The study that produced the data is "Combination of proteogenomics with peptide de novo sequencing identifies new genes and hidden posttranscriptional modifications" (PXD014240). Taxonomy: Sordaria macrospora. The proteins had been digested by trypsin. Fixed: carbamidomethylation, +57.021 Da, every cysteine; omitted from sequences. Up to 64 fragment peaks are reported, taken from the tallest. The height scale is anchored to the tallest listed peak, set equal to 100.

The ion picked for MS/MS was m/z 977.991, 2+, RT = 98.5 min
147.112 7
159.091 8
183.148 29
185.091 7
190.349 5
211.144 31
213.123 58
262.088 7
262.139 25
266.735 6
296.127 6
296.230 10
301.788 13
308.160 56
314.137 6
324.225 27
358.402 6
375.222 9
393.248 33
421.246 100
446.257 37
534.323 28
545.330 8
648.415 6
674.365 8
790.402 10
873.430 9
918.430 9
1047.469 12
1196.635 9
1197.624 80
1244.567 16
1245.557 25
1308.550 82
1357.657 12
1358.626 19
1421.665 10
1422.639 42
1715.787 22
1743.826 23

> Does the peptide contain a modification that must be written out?
Yes, this peptide has cyclisation to pyroglutamate on the N-terminus and oxidation on M8.

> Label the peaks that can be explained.
147.112 = y1 +K | 262.139 = y2 +D | 375.222 = y3 +L | 446.257 = y4 +A | 545.330 = y5 +V | 674.365 = y6 +E | 918.430 = y8 +ED | 1047.469 = y9 +E | 1308.550 = y11 +NM(+15.99) | 1421.665 = y12 +L | 308.160 = b3 +(-17.03)-QVP | 421.246 = b4 +L | 534.323 = b5 +L | 393.248 = a4 | 183.148 = int PL-CO | 211.144 = int PL | 324.225 = int PLL

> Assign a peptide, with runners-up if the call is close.
(-17.03)-QVPLLLNM(+15.99)EEDEVALDK (secure)